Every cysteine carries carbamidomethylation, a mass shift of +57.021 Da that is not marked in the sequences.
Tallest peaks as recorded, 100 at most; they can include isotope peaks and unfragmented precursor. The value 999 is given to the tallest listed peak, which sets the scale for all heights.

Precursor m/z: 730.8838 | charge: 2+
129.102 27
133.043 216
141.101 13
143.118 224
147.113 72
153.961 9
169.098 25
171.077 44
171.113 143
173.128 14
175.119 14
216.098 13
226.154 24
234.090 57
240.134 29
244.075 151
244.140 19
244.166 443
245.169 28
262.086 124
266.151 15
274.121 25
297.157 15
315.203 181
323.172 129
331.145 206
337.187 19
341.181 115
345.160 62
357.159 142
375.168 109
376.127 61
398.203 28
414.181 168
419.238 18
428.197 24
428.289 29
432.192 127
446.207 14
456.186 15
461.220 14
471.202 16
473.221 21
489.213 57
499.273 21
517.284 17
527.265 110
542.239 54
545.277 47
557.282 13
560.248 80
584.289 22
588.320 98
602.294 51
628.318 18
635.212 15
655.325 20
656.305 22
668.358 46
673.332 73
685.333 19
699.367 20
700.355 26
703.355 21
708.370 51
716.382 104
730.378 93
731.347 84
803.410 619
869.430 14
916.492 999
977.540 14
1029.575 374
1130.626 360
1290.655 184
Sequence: AVCTILSQCLAPK, probability 0.99
PTMs: only the fixed ones | Calculated monoisotopic mass: 1459.7527 Da | Error: +0.2 ppm | Share of listed intensity explained: 81%
Annotated peaks:
  147.11 y1
  244.17 y2
  315.20 y3
  428.29 y4
  588.32 y5
  716.38 y6
  803.41 y7
  916.49 y8
  1029.58 y9
  1130.63 y10
  1290.66 y11
  171.11 b2
  331.15 b3
  432.19 b4
  545.28 b5
  129.10 y1-H2O
  226.15 y2-H2O
  414.18 b4-H2O
  527.27 b5-H2O
  143.12 a2
  517.28 a5
  169.10 int AP
  216.10 int SQ
  234.09 int CT-CO
  244.08 int CT-H2O
  262.09 int CT
  274.12 int CL
  345.16 int CLA
  357.16 int CTI-H2O
  375.17 int CTI
  376.13 int SQC
  473.22 int QCLA
  489.21 int LSQC
  133.04 imm(C(cam))
  245.17 y2 isotope

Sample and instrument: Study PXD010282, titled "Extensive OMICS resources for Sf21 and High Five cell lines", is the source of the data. Species in the dataset: Spodoptera frugiperda and Trichoplusia ni. Sample conditions: strain: High Five; material: cells; extract: tryptic peptides, high pH reversed-phase prefractionated; method: MaxQuant Andromeda peak list, HCD FTMS. Enzyme used for proteolysis: trypsin. Fragment m/z values are singly charged equivalents where a charge could be assigned, and as recorded otherwise.